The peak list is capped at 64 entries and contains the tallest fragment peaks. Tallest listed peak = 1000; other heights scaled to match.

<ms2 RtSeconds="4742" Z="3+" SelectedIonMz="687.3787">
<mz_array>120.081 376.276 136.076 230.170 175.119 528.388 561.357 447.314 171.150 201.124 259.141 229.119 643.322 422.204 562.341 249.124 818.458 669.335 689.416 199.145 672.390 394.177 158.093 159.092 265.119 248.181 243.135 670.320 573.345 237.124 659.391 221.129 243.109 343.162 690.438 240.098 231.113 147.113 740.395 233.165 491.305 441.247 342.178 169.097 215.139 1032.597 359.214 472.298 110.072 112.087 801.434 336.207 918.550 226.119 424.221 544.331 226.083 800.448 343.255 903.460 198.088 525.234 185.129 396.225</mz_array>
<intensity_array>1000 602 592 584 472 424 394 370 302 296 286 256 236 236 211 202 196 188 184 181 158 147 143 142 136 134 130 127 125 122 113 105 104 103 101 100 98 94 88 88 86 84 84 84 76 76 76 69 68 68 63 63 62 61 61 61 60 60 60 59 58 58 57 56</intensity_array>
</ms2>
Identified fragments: 376.276 = y1 +K[+229.1629] | 447.314 = y2 +A | 561.357 = y3 +N | 689.416 = y4 +Q | 818.458 = y5 +E | 199.145 = b2 +VV | 441.247 = b5 +AGN | 740.395 = b8 +VEA | 544.331 = y3-NH3 | 672.390 = y4-NH3 | 800.448 = y5-H2O | 801.434 = y5-NH3 | 424.221 = b5-NH3 | 171.150 = a2 | 243.109 = int AGN | 342.178 = int VAGN | 343.162 = int NVE | 120.081 = imm F | 230.170 = intact tag
Possible identities:
1) VVAGNVEALEFLEQNAK[+229.1629], 0.99
Molecular formula: C89[13C]4H151N22[15N]O29 | Theoretical neutral mass: 2059.1153 Da | Explained intensity: 42% | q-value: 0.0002 | Protein: Probable malonyl-CoA-acyl carrier protein transacylase, mitochondrial (beg, Q8T3L6) | Taxon: Drosophila melanogaster | Order not fixed by the main ion series: A3-N5, V6-A8, L9-L12

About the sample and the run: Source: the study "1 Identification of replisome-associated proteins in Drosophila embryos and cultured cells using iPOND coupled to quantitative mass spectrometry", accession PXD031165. Biological source: Drosophila melanogaster. Sample details: extract: iPOND streptavidin pull-down of EdU-labelled nascent chromatin; multiplexed conditions: EdU pulse and thymidine chase replicates. The enzyme used for digestion was trypsin. Precursors were fragmented using HCD.